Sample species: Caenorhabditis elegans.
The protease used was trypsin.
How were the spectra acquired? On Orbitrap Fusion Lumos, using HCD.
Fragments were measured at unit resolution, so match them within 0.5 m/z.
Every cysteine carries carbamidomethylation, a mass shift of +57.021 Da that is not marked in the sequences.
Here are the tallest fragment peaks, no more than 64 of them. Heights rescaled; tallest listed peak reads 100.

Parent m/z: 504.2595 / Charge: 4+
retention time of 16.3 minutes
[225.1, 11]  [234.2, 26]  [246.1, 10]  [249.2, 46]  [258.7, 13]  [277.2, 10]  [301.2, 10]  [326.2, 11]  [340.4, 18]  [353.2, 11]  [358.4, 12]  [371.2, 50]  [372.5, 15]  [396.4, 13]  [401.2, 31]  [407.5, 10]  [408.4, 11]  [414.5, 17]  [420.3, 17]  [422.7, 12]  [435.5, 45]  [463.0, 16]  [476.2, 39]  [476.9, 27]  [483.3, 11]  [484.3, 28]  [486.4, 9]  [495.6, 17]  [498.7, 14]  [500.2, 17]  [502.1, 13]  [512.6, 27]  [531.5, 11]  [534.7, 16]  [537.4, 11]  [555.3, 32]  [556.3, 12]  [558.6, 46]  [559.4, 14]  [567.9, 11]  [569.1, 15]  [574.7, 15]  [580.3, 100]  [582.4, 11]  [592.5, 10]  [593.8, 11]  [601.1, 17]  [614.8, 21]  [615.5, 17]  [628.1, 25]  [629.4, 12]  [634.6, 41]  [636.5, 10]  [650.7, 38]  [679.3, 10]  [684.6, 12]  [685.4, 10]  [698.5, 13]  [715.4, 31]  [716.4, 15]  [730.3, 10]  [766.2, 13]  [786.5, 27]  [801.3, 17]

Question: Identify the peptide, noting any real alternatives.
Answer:
  LYHKLHYCIACAIHSK (99%)

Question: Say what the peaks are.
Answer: y2+ = 234.2, a2+ = 249.2, b2+ = 277.2, y3-H2O+ = 353.2, y3+ = 371.2, y4+ = 484.3, y5+ = 555.3, y5+ 13C = 556.3, b8++ = 558.6, y14+++ = 580.3, b9++ = 614.8, y15+++ = 634.6, b10++ = 650.7, y6+ = 715.4, y6+ 13C = 716.4, b11++ = 730.3, b12++ = 766.2, y7+ = 786.5

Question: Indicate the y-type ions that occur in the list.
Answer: y2, y3, y4, y5, y6, y7, y14 and y15.